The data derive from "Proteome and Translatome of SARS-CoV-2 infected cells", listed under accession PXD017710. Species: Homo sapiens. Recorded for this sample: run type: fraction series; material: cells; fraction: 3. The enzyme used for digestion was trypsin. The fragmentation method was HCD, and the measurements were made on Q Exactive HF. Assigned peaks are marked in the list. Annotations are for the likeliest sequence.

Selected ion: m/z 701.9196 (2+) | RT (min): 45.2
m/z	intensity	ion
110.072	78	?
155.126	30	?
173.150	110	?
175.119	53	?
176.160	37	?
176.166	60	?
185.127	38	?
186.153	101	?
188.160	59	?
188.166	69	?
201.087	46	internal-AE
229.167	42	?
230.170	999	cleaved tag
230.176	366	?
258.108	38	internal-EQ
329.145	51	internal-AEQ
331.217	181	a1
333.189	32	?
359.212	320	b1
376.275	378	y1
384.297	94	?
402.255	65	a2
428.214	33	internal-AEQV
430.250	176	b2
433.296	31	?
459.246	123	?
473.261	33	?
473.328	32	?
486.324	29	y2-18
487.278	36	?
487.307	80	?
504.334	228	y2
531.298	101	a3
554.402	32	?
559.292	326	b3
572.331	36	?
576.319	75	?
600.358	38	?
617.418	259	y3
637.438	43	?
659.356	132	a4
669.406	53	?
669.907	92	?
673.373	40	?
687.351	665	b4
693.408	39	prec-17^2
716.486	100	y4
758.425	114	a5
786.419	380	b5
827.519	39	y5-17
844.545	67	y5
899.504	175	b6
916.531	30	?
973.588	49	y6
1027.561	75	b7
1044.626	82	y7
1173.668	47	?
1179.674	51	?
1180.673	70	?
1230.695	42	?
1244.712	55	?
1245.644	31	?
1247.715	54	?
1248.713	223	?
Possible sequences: {"(tmt)-EAEQVLQK(tmt)": 0.99}
PTMs: a TMT 6/10/11-plex tag on the N-terminus and a TMT 6/10/11-plex tag on K8
Chemical formula: C56[13C]8H109N13[15N]2O19
Precursor mass error: +0.9 ppm
Residues the ladder does not order: none